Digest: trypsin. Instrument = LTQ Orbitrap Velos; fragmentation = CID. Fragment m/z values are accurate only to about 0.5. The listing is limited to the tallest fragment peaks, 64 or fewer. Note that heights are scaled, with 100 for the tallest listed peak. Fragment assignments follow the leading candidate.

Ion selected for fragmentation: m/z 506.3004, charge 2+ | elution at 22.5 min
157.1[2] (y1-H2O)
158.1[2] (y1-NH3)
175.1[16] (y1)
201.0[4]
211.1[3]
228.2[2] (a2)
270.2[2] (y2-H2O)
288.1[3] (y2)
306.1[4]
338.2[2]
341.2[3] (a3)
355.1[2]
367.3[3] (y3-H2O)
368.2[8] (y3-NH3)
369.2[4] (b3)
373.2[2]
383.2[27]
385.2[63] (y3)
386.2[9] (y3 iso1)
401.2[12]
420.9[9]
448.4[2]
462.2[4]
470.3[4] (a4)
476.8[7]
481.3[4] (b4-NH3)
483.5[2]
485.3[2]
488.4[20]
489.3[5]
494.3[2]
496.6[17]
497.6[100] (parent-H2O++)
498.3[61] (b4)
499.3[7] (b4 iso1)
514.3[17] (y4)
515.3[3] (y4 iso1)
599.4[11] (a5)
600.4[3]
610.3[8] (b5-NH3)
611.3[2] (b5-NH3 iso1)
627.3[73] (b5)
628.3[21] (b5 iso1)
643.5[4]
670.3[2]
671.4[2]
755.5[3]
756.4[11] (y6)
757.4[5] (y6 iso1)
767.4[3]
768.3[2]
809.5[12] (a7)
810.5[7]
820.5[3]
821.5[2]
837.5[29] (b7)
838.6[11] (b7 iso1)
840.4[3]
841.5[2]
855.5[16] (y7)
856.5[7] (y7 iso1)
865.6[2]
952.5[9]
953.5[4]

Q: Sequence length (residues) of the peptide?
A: It has 8 residues.

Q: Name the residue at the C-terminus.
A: The residue is arginine (R).

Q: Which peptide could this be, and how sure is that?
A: RVLEEPLR [very strong, 99%]

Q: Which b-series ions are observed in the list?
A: b3, b4, b5 and b7.

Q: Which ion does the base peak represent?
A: That's parent-H2O++ at m/z 497.6, in other words the whole peptide after loss of water.

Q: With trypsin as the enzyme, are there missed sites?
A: The sequence shows 1: after R1.

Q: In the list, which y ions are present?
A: y1, y2, y3, y4, y6 and y7.